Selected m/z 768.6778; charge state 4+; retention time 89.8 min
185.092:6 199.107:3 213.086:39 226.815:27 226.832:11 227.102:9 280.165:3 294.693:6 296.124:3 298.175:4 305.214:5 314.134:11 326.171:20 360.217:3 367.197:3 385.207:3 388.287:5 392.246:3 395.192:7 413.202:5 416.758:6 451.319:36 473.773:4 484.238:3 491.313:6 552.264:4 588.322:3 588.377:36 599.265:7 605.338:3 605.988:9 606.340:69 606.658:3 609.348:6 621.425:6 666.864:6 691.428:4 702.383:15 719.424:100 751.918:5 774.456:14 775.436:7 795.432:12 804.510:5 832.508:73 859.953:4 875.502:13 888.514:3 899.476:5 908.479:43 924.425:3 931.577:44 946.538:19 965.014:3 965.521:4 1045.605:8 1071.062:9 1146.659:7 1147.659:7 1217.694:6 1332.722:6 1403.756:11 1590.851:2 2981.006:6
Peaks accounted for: 451.319 [y1 +K[+304.2071]]; 588.377 [y2 +H]; 294.693 [y2++]; 774.456 [y3 +W]; 875.502 [y4 +T]; 946.538 [y5 +A]; 473.773 [y5++]; 1045.605 [y6 +V]; 1146.659 [y7 +T]; 1217.694 [y8 +A]; 609.348 [y8++]; 1332.722 [y9 +D]; 666.864 [y9++]; 1403.756 [y10 +A]; 702.383 [y10++]; 751.918 [y11++ +V]; 795.432 [y12++ +S]; 859.953 [y13++ +E]; 908.479 [y14++ +P]; 605.988 [y14+++]; 965.014 [y15++ +L]; 1071.062 [y17++ +PD]; 392.246 [b1 +[+304.2071]-S]; 491.313 [b2 +V]; 606.340 [b3 +D]; 719.424 [b4 +I]; 832.508 [b5 +L]; 931.577 [b6 +V]; 899.476 [y14-H2O++]; 691.428 [a4]; 804.510 [a5]; 185.092 [internal PD-CO]; 199.107 [internal PE-CO]; 213.086 [internal PD]; 227.102 [internal PE]; 296.124 [internal PES-H2O]; 314.134 [internal PES]; 326.171 [internal PDL]; 413.202 [internal PESV]; 484.238 [internal PESVA]; 552.264 [internal PDLPE]; 599.265 [internal PESVAD]; 305.214 [whole tag]; 965.521 [y15++ iso1]; 1147.659 [y7 iso1]
Proposed peptide: [+304.2071]-SVDILVPDLPESVADATVATWHK[+304.2071]
How sure: 0.99
Modified residues: a TMTpro tag on the N-terminus and a TMTpro tag on K23
Molecular formula: C127[13C]14H225N29[15N]4O42
Calculated monoisotopic mass: 3070.6836 Da
Error: -0.5 ppm
Intensity explained: 87%
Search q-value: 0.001
Observed mass: 3070.682 Da
Termini: one end was not made by the enzyme
Stretches of unproven order: P7-D8

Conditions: The proteins underwent trypsin digestion. Acquisition instrument: Orbitrap Fusion Lumos.